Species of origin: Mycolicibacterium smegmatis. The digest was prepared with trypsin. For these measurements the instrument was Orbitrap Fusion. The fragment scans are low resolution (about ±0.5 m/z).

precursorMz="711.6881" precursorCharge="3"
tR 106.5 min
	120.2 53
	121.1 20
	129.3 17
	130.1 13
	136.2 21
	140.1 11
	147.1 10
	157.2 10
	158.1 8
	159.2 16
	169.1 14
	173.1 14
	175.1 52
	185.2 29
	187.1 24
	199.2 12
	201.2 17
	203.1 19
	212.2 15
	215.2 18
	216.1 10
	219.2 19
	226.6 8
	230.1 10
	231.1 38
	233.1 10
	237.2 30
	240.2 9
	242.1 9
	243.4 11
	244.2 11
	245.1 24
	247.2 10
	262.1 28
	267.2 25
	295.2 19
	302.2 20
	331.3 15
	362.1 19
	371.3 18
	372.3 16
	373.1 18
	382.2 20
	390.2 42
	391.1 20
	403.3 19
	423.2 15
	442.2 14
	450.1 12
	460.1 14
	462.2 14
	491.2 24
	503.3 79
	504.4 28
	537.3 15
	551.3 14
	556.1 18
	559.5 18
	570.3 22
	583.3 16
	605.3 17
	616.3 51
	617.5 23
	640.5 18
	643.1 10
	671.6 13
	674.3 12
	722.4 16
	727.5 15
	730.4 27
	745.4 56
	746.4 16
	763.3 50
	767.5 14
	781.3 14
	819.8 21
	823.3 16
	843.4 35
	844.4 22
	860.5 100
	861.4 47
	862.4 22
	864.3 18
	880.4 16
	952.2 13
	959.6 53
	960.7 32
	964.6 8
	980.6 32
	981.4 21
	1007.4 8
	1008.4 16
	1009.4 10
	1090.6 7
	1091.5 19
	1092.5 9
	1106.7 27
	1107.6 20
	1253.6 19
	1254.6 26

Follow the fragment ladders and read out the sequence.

At charge 3+, a precursor m/z of 711.6881 gives a neutral mass of 2132.042 Da.

y series, read from the C-terminus, beginning at water plus a proton (19.018):
y1 175.1: +156.1 = R
y2 262.1: +87.0 = S
y3 390.2: +128.1 = K/Q
y4 503.3: +113.1 = L/I
y5 616.3: +113.0 = L/I
y6 745.4: +129.1 = E
y7 860.5: +115.1 = D
y8 959.6: +99.1 = V
y9 1106.7: +147.1 = F
y10 1253.6: +146.9 = F
From the last y ion to the intact peptide (MH+): 879.4 = a stretch of undetermined residues

b ladder (N-terminus first), start = proton (1.007):
b2 231.1: +230.1 = possibly D + D, or E + T, or M + V (order not shown)
b3 302.2: +71.1 = A
b4 403.3: +101.1 = T
b5 460.1: +56.8 = G
b ion 781.3: +321.2 = a stretch of undetermined residues
b ion 880.4: +99.1 = V

Combined: <gap 230.1>ATG<gap 321.2>VFFVDELL(K/Q)SR. These steps give only the mass of each gap. Any L could be I.

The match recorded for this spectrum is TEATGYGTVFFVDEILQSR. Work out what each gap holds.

230.1: TE, 230.090 by calculation
321.2: YGT, 321.132 by calculation
The whole peptide comes to 2132.043 Da, against 2132.042 measured.

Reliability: confident
Interpreted peaks: y1 175.1 | y2 262.1 | y3 390.2 | y4 503.3 | y5 616.3 | y6 745.4 | y7 860.5 | y8 959.6 | y9 1106.7 | y10 1253.6 | y17 2+ 952.2 | b2 231.1 | b3 302.2 | b4 403.3 | b5 460.1 | b8 781.3 | b9 880.4 | y2-H2O 244.2 | b5-H2O 442.2 | b6-H2O 605.3 | b8-H2O 763.3 | a2 203.1 | y12 2+ or y6-H2O 727.5 | imm(F) 120.2 | imm(Y) 136.2 | y4 iso1 504.4 | y5 iso1 617.5 | y6 iso1 746.4 | y7 iso1 861.4 | y8 iso1 960.7 | y9 iso1 1107.6